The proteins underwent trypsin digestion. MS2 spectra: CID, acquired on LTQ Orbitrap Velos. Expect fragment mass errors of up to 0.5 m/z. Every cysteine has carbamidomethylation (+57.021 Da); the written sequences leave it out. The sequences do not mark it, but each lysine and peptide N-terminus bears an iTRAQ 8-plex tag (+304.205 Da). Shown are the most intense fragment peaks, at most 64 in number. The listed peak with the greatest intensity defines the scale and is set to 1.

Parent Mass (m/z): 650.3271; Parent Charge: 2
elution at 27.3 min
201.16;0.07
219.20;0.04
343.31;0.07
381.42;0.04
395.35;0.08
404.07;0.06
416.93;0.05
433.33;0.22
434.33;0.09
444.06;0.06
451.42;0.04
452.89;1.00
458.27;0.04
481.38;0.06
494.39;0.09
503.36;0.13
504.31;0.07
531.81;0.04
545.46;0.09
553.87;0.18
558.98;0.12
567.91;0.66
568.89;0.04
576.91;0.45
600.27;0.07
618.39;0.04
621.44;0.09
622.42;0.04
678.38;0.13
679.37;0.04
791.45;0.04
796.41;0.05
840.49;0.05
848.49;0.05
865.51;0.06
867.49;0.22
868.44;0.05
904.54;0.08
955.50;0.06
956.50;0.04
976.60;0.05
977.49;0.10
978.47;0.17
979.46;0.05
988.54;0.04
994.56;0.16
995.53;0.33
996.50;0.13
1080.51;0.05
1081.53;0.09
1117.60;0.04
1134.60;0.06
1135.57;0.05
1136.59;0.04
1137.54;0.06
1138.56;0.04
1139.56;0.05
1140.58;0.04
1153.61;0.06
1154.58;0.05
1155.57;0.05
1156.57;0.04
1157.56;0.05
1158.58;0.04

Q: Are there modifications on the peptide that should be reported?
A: No reportable modification.

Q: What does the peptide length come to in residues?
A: Residue count: 8.

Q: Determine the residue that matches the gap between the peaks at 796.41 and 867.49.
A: The observed gap, 71.08, agrees with the residue mass of alanine (A), 71.04.

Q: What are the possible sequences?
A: {"QAREDTEF": "almost certain"}

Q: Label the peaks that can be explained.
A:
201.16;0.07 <unknown>
219.20;0.04 <unknown>
343.31;0.07 <unknown>
381.42;0.04 <unknown>
395.35;0.08 <unknown>
404.07;0.06 <unknown>
416.93;0.05 <unknown>
433.33;0.22 <b1>
434.33;0.09 <unknown>
444.06;0.06 <unknown>
451.42;0.04 <unknown>
452.89;1.00 <b5^2>
458.27;0.04 <unknown>
481.38;0.06 <unknown>
494.39;0.09 <unknown>
503.36;0.13 <b6^2>
504.31;0.07 <unknown>
531.81;0.04 <unknown>
545.46;0.09 <unknown>
553.87;0.18 <unknown>
558.98;0.12 <b7-H2O^2>
567.91;0.66 <b7^2>
568.89;0.04 <unknown>
576.91;0.45 <unknown>
600.27;0.07 <unknown>
618.39;0.04 <unknown>
621.44;0.09 <unknown>
622.42;0.04 <unknown>
678.38;0.13 <unknown>
679.37;0.04 <unknown>
791.45;0.04 <unknown>
796.41;0.05 <y6>
840.49;0.05 <unknown>
848.49;0.05 <unknown>
865.51;0.06 <unknown>
867.49;0.22 <y7>
868.44;0.05 <y7 13C>
904.54;0.08 <b5>
955.50;0.06 <unknown>
956.50;0.04 <unknown>
976.60;0.05 <unknown>
977.49;0.10 <a6>
978.47;0.17 <unknown>
979.46;0.05 <unknown>
988.54;0.04 <b6-NH3>
994.56;0.16 <unknown>
995.53;0.33 <unknown>
996.50;0.13 <unknown>
1080.51;0.05 <unknown>
1081.53;0.09 <unknown>
1117.60;0.04 <b7-NH3>
1134.60;0.06 <b7>
1135.57;0.05 <b7 13C>
1136.59;0.04 <unknown>
1137.54;0.06 <unknown>
1138.56;0.04 <unknown>
1139.56;0.05 <unknown>
1140.58;0.04 <unknown>
1153.61;0.06 <unknown>
1154.58;0.05 <unknown>
1155.57;0.05 <unknown>
1156.57;0.04 <unknown>
1157.56;0.05 <unknown>
1158.58;0.04 <unknown>

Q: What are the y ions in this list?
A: y6 and y7.

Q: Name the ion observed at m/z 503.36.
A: The peak at m/z 503.36 is the ion b6^2, which here means the first 6 residues (QAREDT), charge 2+.

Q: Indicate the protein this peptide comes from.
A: Calcyclin-binding protein (Cacybp, Q6AYK6, Rattus norvegicus), residues 222 to 229.